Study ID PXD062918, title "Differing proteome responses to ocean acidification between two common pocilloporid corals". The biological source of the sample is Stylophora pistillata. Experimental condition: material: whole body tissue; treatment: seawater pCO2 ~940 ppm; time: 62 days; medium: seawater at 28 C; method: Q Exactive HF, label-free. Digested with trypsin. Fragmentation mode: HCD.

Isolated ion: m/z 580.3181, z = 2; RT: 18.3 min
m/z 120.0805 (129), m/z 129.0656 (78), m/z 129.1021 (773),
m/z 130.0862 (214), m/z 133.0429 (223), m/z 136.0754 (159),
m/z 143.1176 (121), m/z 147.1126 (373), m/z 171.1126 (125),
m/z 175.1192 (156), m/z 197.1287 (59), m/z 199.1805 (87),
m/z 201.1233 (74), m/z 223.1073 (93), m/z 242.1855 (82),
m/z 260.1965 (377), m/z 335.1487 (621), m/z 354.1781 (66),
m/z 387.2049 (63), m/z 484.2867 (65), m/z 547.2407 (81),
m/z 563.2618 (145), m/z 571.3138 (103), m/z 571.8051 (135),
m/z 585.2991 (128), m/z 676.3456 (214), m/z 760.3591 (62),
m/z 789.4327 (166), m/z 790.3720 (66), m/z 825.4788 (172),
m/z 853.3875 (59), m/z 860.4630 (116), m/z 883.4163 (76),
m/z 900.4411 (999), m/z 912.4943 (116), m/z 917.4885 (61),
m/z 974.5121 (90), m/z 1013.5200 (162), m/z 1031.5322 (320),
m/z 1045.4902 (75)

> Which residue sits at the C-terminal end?
Arginine [R].

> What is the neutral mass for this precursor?
1158.622 Da, calculated as (m/z − 1.00728) × 2.

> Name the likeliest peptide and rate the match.
* KGNALLLDC(+57.02)R (prob. 0.99)

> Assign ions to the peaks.
mz,ion
335.1487,y(2)
1031.5322,y(9)
133.0429,imm. C(cam)
676.3456,y(5)
825.4788,b(8)
789.4327,y(6)
1013.5200,y(9)-H2O
175.1192,y(1)
563.2618,y(4)
571.8051,precursor-NH3++
860.4630,y(7)
571.3138,precursor-H2O++
974.5121,y(8)
354.1781,b(4)-NH3
484.2867,b(5)

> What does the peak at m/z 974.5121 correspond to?
The ion y(8) gives the peak at m/z 974.5121; it corresponds to the last 8 residues (NALLLDCR), charge 1+.

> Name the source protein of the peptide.
Galactokinase (GALK1, A0A2B4SUG3), residues 189 to 198.